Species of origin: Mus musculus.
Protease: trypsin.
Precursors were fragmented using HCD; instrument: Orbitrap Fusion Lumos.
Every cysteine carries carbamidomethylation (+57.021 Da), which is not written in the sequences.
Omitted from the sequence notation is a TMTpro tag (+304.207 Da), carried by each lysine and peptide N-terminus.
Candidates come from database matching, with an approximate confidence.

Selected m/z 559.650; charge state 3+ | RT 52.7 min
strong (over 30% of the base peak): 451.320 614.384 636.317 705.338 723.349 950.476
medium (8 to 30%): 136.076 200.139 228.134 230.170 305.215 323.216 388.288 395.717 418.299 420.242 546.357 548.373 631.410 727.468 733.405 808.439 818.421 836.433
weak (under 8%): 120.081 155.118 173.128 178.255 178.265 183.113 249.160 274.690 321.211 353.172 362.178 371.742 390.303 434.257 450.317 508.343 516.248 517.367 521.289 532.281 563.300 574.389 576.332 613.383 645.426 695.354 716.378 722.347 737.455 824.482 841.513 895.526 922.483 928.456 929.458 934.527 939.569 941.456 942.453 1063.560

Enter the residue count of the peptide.
Length: 9 residues.

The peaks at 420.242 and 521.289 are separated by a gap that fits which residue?
Peak-to-peak difference 101.047; matches threonine (T), residue mass 101.048.

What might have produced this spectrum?
DTDSINLYK, 0.99

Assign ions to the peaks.
y1 (451.32); y2 (614.38); y3 (727.47); y4 (841.51); b1 (420.24); b2 (521.29); b3 (636.32); b4 (723.35); b5 (836.43); b6 (950.48); b7 (1063.56); y4-NH3 (824.48); b4-H2O (705.34); b5-H2O (818.42); a4 (695.35); a5 (808.44); a6 (922.48); internal IN-CO (200.14); internal IN (228.13); immonium Y (136.08); tag ion (305.22)